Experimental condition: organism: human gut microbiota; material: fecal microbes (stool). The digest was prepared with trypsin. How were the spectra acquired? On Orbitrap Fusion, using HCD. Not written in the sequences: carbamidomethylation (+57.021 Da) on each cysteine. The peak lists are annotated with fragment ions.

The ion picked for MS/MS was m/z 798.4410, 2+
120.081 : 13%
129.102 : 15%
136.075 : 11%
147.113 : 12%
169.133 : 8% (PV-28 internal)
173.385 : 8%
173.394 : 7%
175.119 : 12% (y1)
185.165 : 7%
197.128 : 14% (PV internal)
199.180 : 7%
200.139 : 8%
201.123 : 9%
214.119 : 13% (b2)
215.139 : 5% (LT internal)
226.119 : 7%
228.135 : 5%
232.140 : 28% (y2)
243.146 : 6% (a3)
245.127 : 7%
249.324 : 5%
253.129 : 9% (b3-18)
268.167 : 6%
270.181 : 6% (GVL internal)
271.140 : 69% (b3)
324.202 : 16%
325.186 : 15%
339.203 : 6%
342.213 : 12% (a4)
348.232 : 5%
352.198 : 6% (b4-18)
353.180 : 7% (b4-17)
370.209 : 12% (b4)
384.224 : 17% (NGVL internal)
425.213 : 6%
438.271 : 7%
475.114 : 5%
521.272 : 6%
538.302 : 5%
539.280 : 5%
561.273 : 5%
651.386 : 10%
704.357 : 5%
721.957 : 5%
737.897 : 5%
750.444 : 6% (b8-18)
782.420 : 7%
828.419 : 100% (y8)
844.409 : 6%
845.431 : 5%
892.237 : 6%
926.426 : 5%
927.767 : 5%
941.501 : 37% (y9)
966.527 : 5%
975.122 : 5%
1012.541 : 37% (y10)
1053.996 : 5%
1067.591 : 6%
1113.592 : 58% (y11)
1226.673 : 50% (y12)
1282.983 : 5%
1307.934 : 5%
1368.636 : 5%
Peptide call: VNGVLTALPVS[Formyl]VADGR
Confidence: 80%
Alternatives: none found
Observed mass: 1594.867 Da